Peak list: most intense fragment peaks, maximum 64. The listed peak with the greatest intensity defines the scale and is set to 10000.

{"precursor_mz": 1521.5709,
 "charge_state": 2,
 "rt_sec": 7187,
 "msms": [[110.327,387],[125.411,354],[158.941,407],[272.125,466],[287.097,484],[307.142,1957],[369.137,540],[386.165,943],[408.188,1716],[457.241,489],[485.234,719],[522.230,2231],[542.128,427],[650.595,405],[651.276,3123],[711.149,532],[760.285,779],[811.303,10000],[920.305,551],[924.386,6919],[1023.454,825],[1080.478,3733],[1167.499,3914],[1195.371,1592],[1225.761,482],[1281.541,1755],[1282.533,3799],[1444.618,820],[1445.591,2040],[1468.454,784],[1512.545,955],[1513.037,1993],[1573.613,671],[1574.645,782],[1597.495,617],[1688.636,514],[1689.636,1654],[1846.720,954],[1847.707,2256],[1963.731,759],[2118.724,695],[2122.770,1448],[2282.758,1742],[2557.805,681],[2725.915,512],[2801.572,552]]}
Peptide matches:
#1 VNDGVC[+57.0215]DC[+57.0215]C[+57.0215]DGTDEYN[+0.9840]SGVIC[+57.0215]ENTC[+57.0215]K - medium
#2 VNDGVC[+57.0215]DC[+57.0215]C[+57.0215]DGTDEYNSGVIC[+57.0215]ENTC[+57.0215]K at M+1 - very low
The extra dalton could be deamidation or an isotope peak.
Source protein: Glucosidase 2 subunit beta (PRKCSH, P14314)
Organism: Homo sapiens
Fragment assignments for the first candidate:
307.142: y(2) +C[+57.0215]K
408.188: y(3) +T
522.230: y(4) +N
651.276: y(5) +E
811.303: y(6) +C[+57.0215]
924.386: y(7) +I
1023.454: y(8) +V
1080.478: y(9) +G
1167.499: y(10) +S
1282.533: y(11) +N[+0.9840]
1445.591: y(12) +Y
1574.645: y(13) +E
1689.636: y(14) +D
1847.707: y(16) +GT
2122.770: y(18) +C[+57.0215]D
386.165: b(4)
485.234: b(5) +V
760.285: b(7) +C[+57.0215]D
920.305: b(8) +C[+57.0215]
1195.371: b(10) +C[+57.0215]D
1468.454: b(13) +GTD
1597.495: b(14) +E
2118.724: b(19)
369.137: b(4)-NH3
457.241: a(5)
1512.545: p-H2O 2+
1513.037: p-NH3 2+
272.125: int. DGV
287.097: int. NDG

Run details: Biological source: Homo sapiens. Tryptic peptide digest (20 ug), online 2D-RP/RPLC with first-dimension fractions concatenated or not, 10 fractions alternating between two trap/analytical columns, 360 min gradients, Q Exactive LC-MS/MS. Sample conditions: fraction: 03. Enzyme used for proteolysis: trypsin. The spectra were recorded with HCD fragmentation.